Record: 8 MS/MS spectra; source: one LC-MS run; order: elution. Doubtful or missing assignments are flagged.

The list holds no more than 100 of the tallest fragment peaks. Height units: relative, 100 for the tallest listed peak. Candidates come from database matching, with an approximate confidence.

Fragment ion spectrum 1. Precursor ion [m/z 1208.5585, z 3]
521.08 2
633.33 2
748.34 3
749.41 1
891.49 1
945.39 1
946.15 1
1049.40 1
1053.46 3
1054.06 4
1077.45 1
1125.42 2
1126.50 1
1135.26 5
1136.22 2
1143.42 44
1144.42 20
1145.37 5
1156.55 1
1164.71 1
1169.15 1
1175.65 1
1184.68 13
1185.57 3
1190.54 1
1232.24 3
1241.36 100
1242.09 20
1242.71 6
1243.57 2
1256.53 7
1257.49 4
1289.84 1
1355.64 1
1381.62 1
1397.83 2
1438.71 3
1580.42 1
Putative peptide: (+304.21)-GMQELGVHPDQETYTDYVIPC(+47.98)FDSVNSAR [0.40]
Fragment assignments: 1241.36 [b(19)++], 1143.42 [y(10)], 1144.42 [y(10) isotope], 1184.68 [b(18)++], 1256.53 [y(11)], 1135.26 [b(17)++], 1257.49 [y(11) isotope], 1438.71 [b(22)++], 1053.46 [b(16)++], 748.34 [y(7)], 1232.24 [b(19)-H2O++], 1125.42 [y(10)-H2O], 633.33 [y(6)], 1126.50 [y(10)-H2O isotope], 749.41 [y(7) isotope]

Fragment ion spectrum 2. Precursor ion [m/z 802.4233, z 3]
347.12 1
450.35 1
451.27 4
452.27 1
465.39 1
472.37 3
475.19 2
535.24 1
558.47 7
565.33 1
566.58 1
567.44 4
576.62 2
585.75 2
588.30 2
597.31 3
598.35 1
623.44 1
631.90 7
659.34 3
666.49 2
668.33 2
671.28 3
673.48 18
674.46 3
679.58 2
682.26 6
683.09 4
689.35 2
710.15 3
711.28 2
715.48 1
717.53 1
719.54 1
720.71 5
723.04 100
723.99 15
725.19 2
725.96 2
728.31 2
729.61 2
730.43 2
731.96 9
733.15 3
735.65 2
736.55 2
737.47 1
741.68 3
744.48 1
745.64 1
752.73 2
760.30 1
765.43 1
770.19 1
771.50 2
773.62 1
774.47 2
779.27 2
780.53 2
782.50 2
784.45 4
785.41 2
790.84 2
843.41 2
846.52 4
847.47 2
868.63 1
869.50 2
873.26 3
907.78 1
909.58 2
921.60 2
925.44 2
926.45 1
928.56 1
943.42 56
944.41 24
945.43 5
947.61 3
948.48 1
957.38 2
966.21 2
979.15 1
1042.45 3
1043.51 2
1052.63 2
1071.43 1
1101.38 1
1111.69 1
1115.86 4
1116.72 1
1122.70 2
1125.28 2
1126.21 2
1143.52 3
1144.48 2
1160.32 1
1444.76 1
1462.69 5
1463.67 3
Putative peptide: (+304.21)-SELVITWETVPEELQN(+0.98)GR [0.95]
Bond coverage: 5 of 17
Species: Homo sapiens
Fragment assignments: 723.04 [b(10)-H2O++], 943.42 [y(8)], 944.41 [y(8) isotope], 673.48 [b(9)-H2O++], 731.96 [b(10)++], 682.26 [b(9)++], 1462.69 [b(10)], 472.37 [y(8)++], 1463.67 [b(10) isotope], 1143.52 [y(10)], 1042.45 [y(9)], 947.61 [b(6)], 475.19 [y(4)], 1144.48 [y(10) isotope], 1043.51 [y(9) isotope], 948.48 [b(6) isotope]

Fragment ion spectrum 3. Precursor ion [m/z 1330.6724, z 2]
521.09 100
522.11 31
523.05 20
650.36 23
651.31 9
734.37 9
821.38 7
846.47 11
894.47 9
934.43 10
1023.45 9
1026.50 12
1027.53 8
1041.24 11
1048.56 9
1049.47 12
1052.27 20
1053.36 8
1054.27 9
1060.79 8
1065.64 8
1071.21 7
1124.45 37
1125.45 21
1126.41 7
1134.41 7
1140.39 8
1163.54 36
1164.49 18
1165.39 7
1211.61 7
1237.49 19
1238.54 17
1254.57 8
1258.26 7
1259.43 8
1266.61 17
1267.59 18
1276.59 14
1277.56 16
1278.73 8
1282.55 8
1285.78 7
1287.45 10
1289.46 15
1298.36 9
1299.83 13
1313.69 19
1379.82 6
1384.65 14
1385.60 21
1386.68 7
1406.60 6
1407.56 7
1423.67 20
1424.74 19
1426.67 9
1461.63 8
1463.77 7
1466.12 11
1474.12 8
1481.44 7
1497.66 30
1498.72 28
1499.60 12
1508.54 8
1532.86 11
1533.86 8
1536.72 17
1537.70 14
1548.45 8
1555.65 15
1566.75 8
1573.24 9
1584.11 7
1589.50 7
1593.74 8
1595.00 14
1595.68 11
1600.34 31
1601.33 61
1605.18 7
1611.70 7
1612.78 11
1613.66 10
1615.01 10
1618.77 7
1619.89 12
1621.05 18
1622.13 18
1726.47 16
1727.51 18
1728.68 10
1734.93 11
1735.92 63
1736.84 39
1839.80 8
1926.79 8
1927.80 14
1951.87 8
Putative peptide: (+304.21)-SVNESLNN(+0.98)LFITEEDYQALR [0.75]; (+304.21)-SVNESLN(+0.98)NLFITEEDYQALR [0.20]
Species: Homo sapiens
Fragment assignments for the first candidate: 1124.45 [y(9)], 1163.54 [b(8)], 1497.66 [y(12)], 1498.72 [y(12) isotope], 650.36 [y(5)], 1125.45 [y(9) isotope], 1423.67 [b(10)], 1237.49 [y(10)], 1424.74 [b(10) isotope], 1164.49 [b(8) isotope], 1238.54 [y(10) isotope], 1536.72 [b(11)], 1537.70 [b(11) isotope], 1384.65 [y(11)], 1276.59 [b(9)], 1619.89 [b(12)-H2O], 1612.78 [y(13)], 1595.68 [y(13)-NH3], 934.43 [b(6)], 1613.66 [y(13) isotope], 734.37 [b(4)], 651.31 [y(5) isotope], 894.47 [y(7)], 1048.56 [b(7)], 1023.45 [y(8)], 1926.79 [y(16)], 1839.80 [y(15)], 821.38 [b(5)], 1407.56 [b(10)-NH3 isotope], 1406.60 [b(10)-NH3]

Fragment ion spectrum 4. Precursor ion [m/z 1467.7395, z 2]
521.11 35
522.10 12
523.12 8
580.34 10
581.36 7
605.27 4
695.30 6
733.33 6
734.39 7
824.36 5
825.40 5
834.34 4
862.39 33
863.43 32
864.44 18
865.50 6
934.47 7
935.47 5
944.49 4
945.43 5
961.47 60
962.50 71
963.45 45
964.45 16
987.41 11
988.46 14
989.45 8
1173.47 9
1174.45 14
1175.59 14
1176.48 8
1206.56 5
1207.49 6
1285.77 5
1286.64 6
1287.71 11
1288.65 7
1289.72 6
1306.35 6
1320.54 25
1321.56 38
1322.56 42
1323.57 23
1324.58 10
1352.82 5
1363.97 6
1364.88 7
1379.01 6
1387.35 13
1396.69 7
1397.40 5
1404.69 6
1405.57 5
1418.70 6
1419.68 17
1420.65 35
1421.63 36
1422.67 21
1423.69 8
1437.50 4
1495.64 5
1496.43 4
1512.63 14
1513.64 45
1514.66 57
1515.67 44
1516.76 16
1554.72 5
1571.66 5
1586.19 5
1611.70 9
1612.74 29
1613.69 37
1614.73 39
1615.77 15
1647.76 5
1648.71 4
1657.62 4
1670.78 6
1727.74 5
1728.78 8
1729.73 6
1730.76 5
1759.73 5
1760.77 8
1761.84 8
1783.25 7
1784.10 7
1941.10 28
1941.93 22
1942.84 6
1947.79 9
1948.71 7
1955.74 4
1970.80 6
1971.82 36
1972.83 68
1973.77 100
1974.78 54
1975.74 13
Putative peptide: (+304.21)-EGNQEVPFDVPELWYEDEK(+304.21) isolated at M+3 [0.85]
Bond coverage: 12 of 18
Species: Homo sapiens
Fragment assignments: 961.47 [b(6)], 862.39 [b(5)], 1320.54 [b(9)], 1419.68 [b(10)], 1512.63 [y(9)], 987.41 [y(5)], 580.34 [y(2)], 1173.47 [y(6)], 1611.70 [y(10)], 1970.80 [y(13)], 733.33 [b(4)], 1286.64 [y(7)], 695.30 [y(3)], 824.36 [y(4)], 1495.64 [y(9)-NH3], 834.34 [a(5)], 944.49 [b(6)-NH3], 605.27 [b(3)]

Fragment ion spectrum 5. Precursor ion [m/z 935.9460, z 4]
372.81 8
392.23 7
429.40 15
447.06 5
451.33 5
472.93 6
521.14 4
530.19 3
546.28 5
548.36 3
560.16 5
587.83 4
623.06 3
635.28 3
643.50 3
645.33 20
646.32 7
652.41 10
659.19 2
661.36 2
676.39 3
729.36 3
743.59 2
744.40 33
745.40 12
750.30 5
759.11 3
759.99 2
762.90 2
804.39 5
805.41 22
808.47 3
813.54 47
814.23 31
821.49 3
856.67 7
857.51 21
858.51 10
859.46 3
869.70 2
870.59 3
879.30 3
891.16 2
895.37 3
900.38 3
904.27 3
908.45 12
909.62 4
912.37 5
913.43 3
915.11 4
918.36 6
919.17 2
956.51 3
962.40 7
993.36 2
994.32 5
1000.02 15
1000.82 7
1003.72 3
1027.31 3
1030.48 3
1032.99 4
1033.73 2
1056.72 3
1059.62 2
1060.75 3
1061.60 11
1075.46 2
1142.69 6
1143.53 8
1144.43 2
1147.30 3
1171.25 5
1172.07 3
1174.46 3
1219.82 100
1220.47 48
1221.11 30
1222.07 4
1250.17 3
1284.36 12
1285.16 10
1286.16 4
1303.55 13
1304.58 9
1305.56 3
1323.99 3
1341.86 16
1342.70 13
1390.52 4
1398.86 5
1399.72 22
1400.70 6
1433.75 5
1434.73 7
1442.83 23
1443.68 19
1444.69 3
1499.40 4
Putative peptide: (+304.21)-SPGVVISDDEPGYDLDLFC(+57.02)IPN(+0.98)HYAEDLER [0.85]
Bond coverage: 11 of 29
Species: Homo sapiens
Fragment assignments: 1219.82 [y(20)++], 813.54 [y(20)+++], 744.40 [b(5)], 1442.83 [y(24)++], 857.51 [b(6)], 645.33 [b(4)], 1341.86 [y(22)++], 429.40 [b(6)++], 1000.02 [y(25)+++], 1303.55 [b(10)], 745.40 [b(5) isotope], 1284.36 [y(21)++], 652.41 [b(10)++], 858.51 [b(6) isotope], 1304.58 [b(10) isotope], 372.81 [b(5)++], 392.23 [b(1)], 646.32 [b(4) isotope], 546.28 [b(3)], 1174.46 [b(9)], 895.37 [y(7)], 1147.30 [y(9)], 1059.62 [b(8)], 661.36 [y(5)]

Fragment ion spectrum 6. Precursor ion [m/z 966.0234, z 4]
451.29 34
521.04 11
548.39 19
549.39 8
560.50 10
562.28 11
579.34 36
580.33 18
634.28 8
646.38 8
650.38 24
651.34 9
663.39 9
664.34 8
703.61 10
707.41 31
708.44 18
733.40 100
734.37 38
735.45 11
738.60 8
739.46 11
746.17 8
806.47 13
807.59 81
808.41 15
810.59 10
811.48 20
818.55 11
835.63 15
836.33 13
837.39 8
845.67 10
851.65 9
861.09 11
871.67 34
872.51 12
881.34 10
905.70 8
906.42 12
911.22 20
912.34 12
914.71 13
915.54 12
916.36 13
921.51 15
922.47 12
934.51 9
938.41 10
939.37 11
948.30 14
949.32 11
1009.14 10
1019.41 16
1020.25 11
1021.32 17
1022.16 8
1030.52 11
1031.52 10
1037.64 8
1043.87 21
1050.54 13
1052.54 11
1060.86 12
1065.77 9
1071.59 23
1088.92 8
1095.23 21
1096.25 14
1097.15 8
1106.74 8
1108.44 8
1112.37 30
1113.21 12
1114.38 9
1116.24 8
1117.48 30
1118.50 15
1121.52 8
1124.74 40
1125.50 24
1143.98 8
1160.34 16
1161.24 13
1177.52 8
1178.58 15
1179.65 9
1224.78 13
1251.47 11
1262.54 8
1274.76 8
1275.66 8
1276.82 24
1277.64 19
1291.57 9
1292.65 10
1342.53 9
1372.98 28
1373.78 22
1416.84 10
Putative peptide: (+304.21)-EEAVPEASPVTQAGASVITVETVIQEN(+0.98)VGAQK(+304.21) [0.95]
Bond coverage: 18 of 31
Species: Homo sapiens
Fragment assignments: 733.40 [b(4)], 807.59 [b(13)++], 1124.74 [y(19)++], 734.37 [b(4) isotope], 579.34 [y(2)], 451.29 [y(1)], 871.67 [b(15)++], 707.41 [y(4)], 1117.48 [b(8)], 1372.98 [y(24)++], 650.38 [y(3)], 1071.59 [b(19)++], 708.44 [y(4) isotope], 580.33 [y(2) isotope], 1160.34 [y(20)++], 1178.58 [y(8)], 1118.50 [b(8) isotope], 921.51 [y(6)], 1050.54 [y(7)], 806.47 [y(5)], 562.28 [y(2)-NH3], 1030.52 [b(7)], 1179.65 [y(8) isotope], 651.34 [y(3) isotope], 634.28 [b(3)], 1274.76 [y(22)++], 646.38 [y(9)++]

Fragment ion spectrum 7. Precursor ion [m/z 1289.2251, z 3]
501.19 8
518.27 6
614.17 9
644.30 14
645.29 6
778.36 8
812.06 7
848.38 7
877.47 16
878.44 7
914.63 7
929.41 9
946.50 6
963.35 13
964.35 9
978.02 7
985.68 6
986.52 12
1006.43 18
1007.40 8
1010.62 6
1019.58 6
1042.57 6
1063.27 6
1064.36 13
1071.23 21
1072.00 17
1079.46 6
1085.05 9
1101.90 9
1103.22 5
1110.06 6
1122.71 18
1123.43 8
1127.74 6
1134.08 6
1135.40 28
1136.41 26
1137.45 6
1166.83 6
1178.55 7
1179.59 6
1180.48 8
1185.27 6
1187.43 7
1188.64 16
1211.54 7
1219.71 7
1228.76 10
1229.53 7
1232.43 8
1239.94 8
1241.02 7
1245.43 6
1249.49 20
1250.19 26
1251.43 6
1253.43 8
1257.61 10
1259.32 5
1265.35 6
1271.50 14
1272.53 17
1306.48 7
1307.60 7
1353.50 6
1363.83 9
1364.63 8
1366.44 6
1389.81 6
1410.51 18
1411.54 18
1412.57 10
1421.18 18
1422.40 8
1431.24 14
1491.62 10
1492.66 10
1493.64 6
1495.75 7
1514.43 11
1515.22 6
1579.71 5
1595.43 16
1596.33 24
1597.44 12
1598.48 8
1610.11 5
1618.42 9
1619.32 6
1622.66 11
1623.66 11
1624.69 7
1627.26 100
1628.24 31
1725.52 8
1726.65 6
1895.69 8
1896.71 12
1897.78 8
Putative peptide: (+304.21)-NVEMVEGDQGQMC(+57.02)INMEWGAFGDN(+0.98)GC(+57.02)LDDIR [0.98]
Bond coverage: 17 of 30
Species: Homo sapiens
Fragment assignments: 1135.40 [y(10)], 1071.23 [b(16)++], 1411.54 [y(13) isotope], 1410.51 [y(13)], 1122.71 [y(19)++], 1006.43 [b(6)], 877.47 [b(5)], 1271.50 [y(22)-H2O++], 963.35 [y(8)], 1622.66 [b(12)], 1623.66 [b(12) isotope], 1492.66 [b(11) isotope], 1491.62 [b(11)], 1228.76 [b(18)++], 614.17 [y(5)-NH3], 964.35 [y(8) isotope], 1618.42 [b(26)++], 1895.69 [b(14)], 501.19 [b(2)-NH3 or y(4)-NH3], 1007.40 [b(6) isotope], 778.36 [b(4)], 1725.52 [y(15)], 848.38 [y(7)], 1306.48 [b(9)], 878.44 [b(5) isotope], 1307.60 [b(9) isotope], 1178.55 [b(8)], 1353.50 [y(12)], 1726.65 [y(15) isotope], 1042.57 [y(18)++], 1610.11 [y(28)++]

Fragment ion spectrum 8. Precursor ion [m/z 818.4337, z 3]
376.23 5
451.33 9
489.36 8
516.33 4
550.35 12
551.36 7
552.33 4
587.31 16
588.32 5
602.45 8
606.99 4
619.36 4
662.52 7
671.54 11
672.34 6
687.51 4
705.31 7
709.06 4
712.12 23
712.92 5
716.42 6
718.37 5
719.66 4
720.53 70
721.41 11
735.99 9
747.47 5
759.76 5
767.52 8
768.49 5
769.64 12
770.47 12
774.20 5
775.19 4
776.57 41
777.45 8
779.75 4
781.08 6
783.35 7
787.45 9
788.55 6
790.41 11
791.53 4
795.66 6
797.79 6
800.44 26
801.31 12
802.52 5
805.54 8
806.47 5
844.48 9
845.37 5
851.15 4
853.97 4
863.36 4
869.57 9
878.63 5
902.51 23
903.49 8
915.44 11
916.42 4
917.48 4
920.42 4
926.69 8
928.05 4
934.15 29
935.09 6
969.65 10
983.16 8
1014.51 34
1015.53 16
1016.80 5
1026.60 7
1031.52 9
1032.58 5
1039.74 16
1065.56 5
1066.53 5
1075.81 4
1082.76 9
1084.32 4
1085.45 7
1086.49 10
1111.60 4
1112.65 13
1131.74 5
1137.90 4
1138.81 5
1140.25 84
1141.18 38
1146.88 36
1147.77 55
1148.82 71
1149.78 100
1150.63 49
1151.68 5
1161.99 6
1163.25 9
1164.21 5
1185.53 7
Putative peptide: (+304.21)-ALINADELASDVAGAEALLDR, carrying a sodium ion in place of a proton (+21.982 Da) at an undetermined site [0.90]
Species: Homo sapiens
Fragment assignments: 1140.25 [b(20)++], 720.53 [b(11)++], 776.57 [y(15)++], 1014.51 [y(10)], 934.15 [b(16)++], 902.51 [b(6)], 712.12 [y(14)++], 1039.74 [y(20)++], 587.31 [y(5)], 1015.53 [y(10) isotope], 915.44 [y(9)], 969.65 [b(17)++], 844.48 [y(8)], 1082.76 [b(19)++], 1031.52 [b(7)], 869.57 [y(17)++ or b(15)++], 787.45 [y(7) or b(5)], 903.49 [b(6) isotope], 926.69 [y(18)++], 983.16 [y(19)++], 602.45 [b(3)], 489.36 [b(2)], 845.37 [y(8) isotope], 1032.58 [b(7) isotope], 588.32 [y(5) isotope], 376.23 [b(1)], 516.33 [y(4)], 916.42 [y(9) isotope]

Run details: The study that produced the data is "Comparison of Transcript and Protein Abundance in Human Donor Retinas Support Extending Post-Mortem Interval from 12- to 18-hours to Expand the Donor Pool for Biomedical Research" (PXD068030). The sample was prepared from Homo sapiens. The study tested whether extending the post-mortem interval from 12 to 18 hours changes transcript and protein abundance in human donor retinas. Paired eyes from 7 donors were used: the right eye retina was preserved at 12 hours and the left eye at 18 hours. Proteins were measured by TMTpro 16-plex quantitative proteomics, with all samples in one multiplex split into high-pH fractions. Conditions of this sample: material: retina (macular punch inferior to fovea); mixed in multiplex: post-mortem interval 12 h and 18 h, 7 donors; fraction: high pH fraction 21% acetonitrile. enzyme=trypsin. MS/MS on Orbitrap Eclipse, fragmentation by CID. Fragment masses are of low resolution, good to about 0.5 m/z.